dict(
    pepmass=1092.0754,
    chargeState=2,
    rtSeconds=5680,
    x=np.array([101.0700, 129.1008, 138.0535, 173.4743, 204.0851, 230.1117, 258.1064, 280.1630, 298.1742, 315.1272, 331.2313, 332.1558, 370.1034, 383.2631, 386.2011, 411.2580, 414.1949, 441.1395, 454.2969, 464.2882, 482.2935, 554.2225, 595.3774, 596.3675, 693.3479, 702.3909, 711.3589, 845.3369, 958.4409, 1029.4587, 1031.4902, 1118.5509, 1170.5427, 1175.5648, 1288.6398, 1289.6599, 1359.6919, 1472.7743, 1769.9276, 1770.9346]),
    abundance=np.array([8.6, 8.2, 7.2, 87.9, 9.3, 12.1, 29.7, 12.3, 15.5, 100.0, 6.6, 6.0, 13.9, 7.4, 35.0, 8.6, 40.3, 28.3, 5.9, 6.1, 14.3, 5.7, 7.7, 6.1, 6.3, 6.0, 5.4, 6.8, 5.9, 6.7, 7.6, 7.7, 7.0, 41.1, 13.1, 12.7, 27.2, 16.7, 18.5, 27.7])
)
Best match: [Carbamidomethyl]-AEGVPTVIAIGSDVDEEILAK [likely, 70%]
Explained peaks:
b3: 315.1272
y11: 1175.5648
b4: 414.1949
a4: 386.2011
b2: 258.1064
y17 M+1: 1770.9346
y13: 1359.6919
y17: 1769.9276
y14: 1472.7743
internal VPT: 298.1742
internal PTVIA: 482.2935
y12: 1288.6398
internal VPT-H2O: 280.1630
a2: 230.1117
a1: 101.0700
internal PTVI: 411.2580
y1-H2O: 129.1008
internal PTVIAI: 595.3774
y10: 1118.5509
y3: 331.2313
b7-H2O: 693.3479
y6: 702.3909
b7: 711.3589

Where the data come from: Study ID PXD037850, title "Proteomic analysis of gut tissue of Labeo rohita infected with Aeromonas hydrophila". This sample is of Labeo rohita origin. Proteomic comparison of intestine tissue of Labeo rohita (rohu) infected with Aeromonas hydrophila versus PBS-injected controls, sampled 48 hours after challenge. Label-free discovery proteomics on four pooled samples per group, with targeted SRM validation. For digestion, trypsin was used. Spectra were recorded on Orbitrap Fusion using HCD fragmentation.